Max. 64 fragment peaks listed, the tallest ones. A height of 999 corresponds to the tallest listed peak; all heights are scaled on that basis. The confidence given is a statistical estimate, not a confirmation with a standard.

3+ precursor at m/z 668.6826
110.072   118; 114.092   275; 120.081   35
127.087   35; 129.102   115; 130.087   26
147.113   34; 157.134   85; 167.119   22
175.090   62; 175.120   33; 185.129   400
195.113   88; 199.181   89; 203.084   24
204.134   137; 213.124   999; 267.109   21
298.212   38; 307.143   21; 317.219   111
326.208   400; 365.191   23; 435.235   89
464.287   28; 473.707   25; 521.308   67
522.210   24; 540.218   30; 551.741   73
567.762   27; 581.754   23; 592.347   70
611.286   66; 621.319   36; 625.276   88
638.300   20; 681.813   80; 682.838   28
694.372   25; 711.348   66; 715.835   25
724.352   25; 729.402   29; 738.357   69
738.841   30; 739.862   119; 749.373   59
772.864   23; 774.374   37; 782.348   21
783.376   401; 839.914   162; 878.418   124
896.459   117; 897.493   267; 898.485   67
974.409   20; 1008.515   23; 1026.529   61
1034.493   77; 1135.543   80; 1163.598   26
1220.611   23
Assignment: [+42.0106]-VALLSGGGSGHEPAHAGFIGK [fairly confident, 85%]
Molecular formula: C89H138N26O27; Calculated monoisotopic mass: 2003.0225 Da; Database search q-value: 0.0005; Protein match: Triokinase/FMN cyclase (TKFC, Q3LXA3); Protein positions: 49-69; Protein's organism: Homo sapiens; Measured neutral mass: 2003.026 Da; Residues whose order the peaks leave open: V1-A2, G8-S9, P13-A14
Labelled peaks: 110.072 is imm. H | 114.092 is a1 | 120.081 is imm. F | 129.102 is y1-H2O | 130.087 is y1-NH3 | 147.113 is y1 | 185.129 is a2 | 195.113 is b2-H2O | 204.134 is y2 | 213.124 is b2 | 267.109 is internal-HE | 298.212 is a3 | 317.219 is y3 | 326.208 is b3 | 464.287 is y4 | 521.308 is y5 | 592.347 is y6 | 682.838 is y14(2+) | 711.348 is y15(2+) | 729.402 is y7 | 739.862 is y16(2+) | 774.374 is y17-H2O(2+) | 783.376 is y17(2+) | 839.914 is y18(2+) | 896.459 is y19(2+) | 897.493 is y9 | 1008.515 is y10-H2O | 1026.529 is y10 | 1163.598 is y11 | 1220.611 is y12

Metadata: Sample source (organism): Homo sapiens. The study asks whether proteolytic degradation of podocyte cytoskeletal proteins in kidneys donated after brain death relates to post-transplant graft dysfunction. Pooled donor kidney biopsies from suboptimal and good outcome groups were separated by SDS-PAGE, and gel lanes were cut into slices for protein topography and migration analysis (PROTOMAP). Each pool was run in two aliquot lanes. Sample conditions: run type: fraction series; material: kidney cortex biopsy, pooled; fraction: gel slice 12. Cleavage enzyme: trypsin. Instrument for these spectra: Q Exactive HF.